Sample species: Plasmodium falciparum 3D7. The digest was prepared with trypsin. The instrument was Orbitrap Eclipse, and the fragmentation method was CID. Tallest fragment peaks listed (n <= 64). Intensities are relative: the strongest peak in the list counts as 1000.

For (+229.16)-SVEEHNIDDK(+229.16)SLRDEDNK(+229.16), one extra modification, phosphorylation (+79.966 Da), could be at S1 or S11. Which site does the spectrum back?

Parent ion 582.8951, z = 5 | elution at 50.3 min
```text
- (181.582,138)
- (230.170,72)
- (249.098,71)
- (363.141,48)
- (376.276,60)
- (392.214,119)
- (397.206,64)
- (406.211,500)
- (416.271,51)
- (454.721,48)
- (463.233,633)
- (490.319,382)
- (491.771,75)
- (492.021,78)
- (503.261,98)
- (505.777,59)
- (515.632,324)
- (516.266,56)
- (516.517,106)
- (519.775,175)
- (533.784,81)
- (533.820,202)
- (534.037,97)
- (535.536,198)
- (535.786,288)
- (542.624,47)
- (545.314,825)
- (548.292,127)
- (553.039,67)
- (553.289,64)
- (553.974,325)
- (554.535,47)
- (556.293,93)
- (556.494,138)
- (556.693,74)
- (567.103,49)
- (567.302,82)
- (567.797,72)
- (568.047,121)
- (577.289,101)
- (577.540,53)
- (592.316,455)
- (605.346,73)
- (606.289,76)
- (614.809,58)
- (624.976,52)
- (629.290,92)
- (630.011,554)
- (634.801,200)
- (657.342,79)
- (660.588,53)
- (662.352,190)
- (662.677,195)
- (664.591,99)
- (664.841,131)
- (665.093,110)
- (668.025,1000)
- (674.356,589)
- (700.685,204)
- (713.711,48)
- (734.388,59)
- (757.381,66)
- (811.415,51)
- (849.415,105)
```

With the modification on S11 there is a fit to b6++ at 463.233, b3 at 545.314 and b4 at 674.356; with it on S1 there is not. S11 is the site: (+229.16)-SVEEHNIDDK(+229.16)S(+79.97)LRDEDNK(+229.16).

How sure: 0.99
Fragment ions: [(376.276, "y1 +K(+229.16)"), (490.319, "y2 +N"), (605.346, "y3 +D"), (734.388, "y4 +E"), (849.415, "y5 +D"), (503.261, "y6++ +R"), (548.292, "y9+++ +K(+229.16)S(+79.97)L"), (624.976, "y11+++ +DD"), (700.685, "y13+++ +NI"), (416.271, "b2 +(+229.16)-SV"), (545.314, "b3 +E"), (674.356, "b4 +E"), (811.415, "b5 +H"), (406.211, "b5++"), (463.233, "b6++ +N"), (519.775, "b7++ +I"), (577.289, "b8++ +D"), (634.801, "b9++ +D"), (542.624, "b10+++ +K(+229.16)"), (397.206, "b5-H2O++"), (454.721, "b6-NH3++"), (230.170, "cleaved tag")]